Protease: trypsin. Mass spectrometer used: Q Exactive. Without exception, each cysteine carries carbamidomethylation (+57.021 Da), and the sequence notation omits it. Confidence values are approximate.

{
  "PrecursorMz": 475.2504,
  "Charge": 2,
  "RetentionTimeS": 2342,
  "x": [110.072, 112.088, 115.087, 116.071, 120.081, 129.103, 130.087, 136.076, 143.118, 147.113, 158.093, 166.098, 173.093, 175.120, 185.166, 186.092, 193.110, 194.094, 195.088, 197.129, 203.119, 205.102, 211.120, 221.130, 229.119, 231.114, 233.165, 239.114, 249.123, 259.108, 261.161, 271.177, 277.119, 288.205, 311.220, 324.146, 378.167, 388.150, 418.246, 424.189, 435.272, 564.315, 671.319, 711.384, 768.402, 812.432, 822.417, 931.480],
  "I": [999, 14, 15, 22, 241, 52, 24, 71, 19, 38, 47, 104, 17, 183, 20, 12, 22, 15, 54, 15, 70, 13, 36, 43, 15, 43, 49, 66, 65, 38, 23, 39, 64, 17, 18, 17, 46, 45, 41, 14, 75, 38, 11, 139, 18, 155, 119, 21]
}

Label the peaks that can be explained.
175.120 y1; 288.205 y2; 435.272 y3; 564.315 y4; 711.384 y5; 812.432 y6; 239.114 b2; 158.093 y1-17; 271.177 y2-17; 418.246 y3-17; 211.120 a2; 221.130 internal TF-28; 231.114 internal TF-18; 233.165 internal FL-28; 249.123 internal TF; 259.108 internal FE-18; 261.161 internal FL; 277.119 internal FE; 378.167 internal TFE; 424.189 internal FEF; 110.072 H immonium; 112.088 R-17 immonium; 120.081 F immonium

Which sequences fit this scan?
HTFEFLR
Probability: 0.99

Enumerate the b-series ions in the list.
b2.

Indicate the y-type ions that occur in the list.
y1, y2, y3, y4, y5 and y6.

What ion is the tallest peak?
m/z 110.072 is labelled H immonium, which refers to the immonium ion of histidine.

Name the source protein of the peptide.
Asparagine--tRNA ligase (asnS, A0AA87TEW4, Treponema medium), residues 115 to 121; number of other genes with the same peptide: 1.